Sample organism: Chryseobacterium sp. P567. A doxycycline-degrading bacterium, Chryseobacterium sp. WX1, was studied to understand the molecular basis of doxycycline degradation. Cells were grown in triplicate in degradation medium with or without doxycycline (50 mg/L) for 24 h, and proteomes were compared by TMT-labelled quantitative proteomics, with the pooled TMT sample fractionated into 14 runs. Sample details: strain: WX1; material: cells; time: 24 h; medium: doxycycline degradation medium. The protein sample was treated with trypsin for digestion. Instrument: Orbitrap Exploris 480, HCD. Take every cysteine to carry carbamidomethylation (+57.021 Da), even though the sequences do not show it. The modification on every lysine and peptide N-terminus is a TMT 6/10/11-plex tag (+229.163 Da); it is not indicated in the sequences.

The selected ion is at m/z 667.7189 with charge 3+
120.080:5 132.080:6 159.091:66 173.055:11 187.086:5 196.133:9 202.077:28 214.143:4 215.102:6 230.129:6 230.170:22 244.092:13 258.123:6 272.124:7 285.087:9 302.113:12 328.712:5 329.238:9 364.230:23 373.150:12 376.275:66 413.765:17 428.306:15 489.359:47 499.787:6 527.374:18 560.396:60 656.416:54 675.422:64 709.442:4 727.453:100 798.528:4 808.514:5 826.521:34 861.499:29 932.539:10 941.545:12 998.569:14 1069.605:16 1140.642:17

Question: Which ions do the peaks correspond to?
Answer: 376.275 y1 +K | 489.359 y2 +L | 560.396 y3 +A | 675.422 y4 +D | 861.499 y5 +W | 932.539 y6 +A | 329.238 b1 +V | 428.306 b2 +V | 527.374 b3 +V | 656.416 b4 +E | 727.453 b5 +A | 826.521 b6 +V | 941.545 b7 +N[+0.9840] | 998.569 b8 +G | 1069.605 b9 +A | 1140.642 b10 +A | 709.442 b5-H2O | 808.514 b6-H2O | 798.528 a6 | 173.055 int. N[+0.9840]G | 215.102 int. VN[+0.9840] | 230.129 int. AW-CO | 244.092 int. N[+0.9840]GA | 258.123 int. AW | 272.124 int. VN[+0.9840]G | 302.113 int. WD | 373.150 int. AWD | 159.091 imm. W | 230.170 cleaved tag

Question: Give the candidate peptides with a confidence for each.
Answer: VVVEAVN[+0.9840]GAAWDALK
Confidence: 99%

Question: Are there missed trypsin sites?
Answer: Zero.